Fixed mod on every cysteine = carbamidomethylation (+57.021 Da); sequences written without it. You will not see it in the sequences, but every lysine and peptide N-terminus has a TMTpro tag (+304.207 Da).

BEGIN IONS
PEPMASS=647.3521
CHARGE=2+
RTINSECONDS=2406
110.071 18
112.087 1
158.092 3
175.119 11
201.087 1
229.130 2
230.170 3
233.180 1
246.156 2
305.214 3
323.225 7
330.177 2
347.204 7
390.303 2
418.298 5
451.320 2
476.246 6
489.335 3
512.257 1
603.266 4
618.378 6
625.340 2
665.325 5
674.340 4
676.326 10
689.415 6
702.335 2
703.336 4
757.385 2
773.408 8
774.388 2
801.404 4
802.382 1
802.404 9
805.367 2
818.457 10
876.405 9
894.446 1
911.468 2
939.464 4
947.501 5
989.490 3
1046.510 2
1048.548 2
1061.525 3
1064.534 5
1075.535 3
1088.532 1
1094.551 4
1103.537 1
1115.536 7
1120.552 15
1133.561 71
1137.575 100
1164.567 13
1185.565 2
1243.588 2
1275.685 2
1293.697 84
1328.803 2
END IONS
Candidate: LAEAEETAR
Confidence: very strong
Chemical formula: C48[13C]7H93N13[15N]2O20
Bond coverage: 8 of 8
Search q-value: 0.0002
Residues whose order the peaks leave open: none
Marked peaks:
R-NH3 immonium: 112.087
y1-NH3: 158.092
y1: 175.119
y2-NH3: 229.130
y2: 246.156
intact tag: 305.214
y3-NH3: 330.177
y3: 347.204
a1: 390.303
b1: 418.298
y4: 476.246
b2: 489.335
b3: 618.378
y6: 676.326
b4: 689.415
y7: 805.367
b5: 818.457
y8: 876.405
b6: 947.501
b7: 1048.548
prec: 1293.697

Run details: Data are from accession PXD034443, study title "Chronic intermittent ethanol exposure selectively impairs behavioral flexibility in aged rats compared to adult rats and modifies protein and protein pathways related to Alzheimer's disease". The sample was obtained from Rattus norvegicus. Recorded for this sample: material: hippocampus; time: young adult (8 weeks old at start); tmt mix: ethanol gavage and water gavage rats; fraction: 10. Digestion: trypsin. Instrument | Q Exactive HF.